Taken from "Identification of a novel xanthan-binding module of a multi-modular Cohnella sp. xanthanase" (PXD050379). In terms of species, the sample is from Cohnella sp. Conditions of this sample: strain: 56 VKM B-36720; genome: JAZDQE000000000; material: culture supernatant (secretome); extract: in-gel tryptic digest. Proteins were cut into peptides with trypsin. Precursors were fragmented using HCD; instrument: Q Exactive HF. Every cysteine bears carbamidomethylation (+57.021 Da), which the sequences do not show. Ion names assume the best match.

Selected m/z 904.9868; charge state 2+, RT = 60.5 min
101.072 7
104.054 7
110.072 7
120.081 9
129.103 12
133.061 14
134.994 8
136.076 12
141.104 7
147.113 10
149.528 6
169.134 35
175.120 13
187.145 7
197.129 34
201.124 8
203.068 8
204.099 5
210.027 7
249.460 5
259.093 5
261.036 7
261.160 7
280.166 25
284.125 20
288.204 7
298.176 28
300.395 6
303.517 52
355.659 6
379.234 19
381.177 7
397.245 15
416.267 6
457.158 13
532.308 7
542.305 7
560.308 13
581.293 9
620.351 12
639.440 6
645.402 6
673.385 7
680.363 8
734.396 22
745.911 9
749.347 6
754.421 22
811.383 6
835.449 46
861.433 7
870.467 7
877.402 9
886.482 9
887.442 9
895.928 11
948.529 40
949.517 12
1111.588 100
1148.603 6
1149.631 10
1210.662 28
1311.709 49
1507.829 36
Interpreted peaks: y9+ = 1111.588, y11+ = 1311.709, y7+ = 835.449, y8+ = 948.529, y13+ = 1507.829, internal-VP-CO = 169.134, internal-VP = 197.129, y10+ = 1210.662, internal-PVT = 298.176, internal-PVT-H2O = 280.166, y13++ = 754.421, y6+ = 734.396, b3-H2O+ = 284.125, internal-VPVT = 397.245, internal-PVTVY = 560.308, y1+ = 175.120, y5+ = 620.351, immonium Y = 136.076, immonium F = 120.081, y13-NH3++ = 745.911, b6-H2O+ = 581.293, b2+ = 203.068, internal-VT = 201.124, b7-H2O+ = 680.363, immonium Q = 101.072, b4-H2O+ = 381.177, y2+ = 288.204, b8+ = 861.433, y3+ = 416.267
First choice: DSVPVTVYLTNGFQIR
Confidence: high, 99%
Modifications: none
Chemical formula: C82H129N21O25
Monoisotopic mass: 1807.9468 Da
Backbone bonds with an ion: 12 of 15
From protein: RNA-binding protein Hfq (hfq, A0ABT6TFJ4)
Order not shown by the fragments: D1-S2, P4-V5, G12-F13